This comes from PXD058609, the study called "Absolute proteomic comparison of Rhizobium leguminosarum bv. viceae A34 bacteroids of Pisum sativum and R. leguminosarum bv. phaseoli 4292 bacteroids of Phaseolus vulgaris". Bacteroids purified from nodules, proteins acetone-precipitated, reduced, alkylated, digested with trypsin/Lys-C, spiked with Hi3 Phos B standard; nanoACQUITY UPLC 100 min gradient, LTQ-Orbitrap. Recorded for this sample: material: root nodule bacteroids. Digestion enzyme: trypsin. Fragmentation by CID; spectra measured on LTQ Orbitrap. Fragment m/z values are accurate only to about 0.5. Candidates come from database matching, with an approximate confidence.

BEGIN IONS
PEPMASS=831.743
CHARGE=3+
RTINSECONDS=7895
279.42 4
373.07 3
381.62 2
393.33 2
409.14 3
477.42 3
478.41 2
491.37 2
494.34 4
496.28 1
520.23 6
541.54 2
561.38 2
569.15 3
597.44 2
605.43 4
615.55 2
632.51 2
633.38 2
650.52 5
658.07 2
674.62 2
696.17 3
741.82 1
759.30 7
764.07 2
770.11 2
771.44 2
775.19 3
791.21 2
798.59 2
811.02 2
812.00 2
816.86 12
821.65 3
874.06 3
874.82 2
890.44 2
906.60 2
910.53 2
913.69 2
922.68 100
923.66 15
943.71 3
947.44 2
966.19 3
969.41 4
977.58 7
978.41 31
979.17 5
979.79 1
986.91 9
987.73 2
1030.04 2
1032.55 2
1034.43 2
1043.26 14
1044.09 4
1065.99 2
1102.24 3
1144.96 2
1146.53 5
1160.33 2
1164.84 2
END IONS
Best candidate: GFGFIQPDDGSTDVFVHISAVER (99%)
Intensity explained: 55%; Bond coverage: 6 of 22; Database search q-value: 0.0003; Protein: Cold-shock protein (E0H31_24585, A0A1Q8HG48); Location: 14-36; Species: Rhizobium leguminosarum; Observed mass: 2492.207 Da; Stretches of unproven order: G1-F4, G10-R23
Peak assignments:
| m/z | ion |
|---|---|
| 922.68 | y17²⁺ |
| 978.41 | y18-NH3²⁺ |
| 1043.26 | y19²⁺ |
| 816.86 | y15²⁺ |
| 986.91 | y18²⁺ |
| 977.58 | b9 |
| 650.52 | b6 |
| 409.14 | b4 |
| 874.06 | y16²⁺ |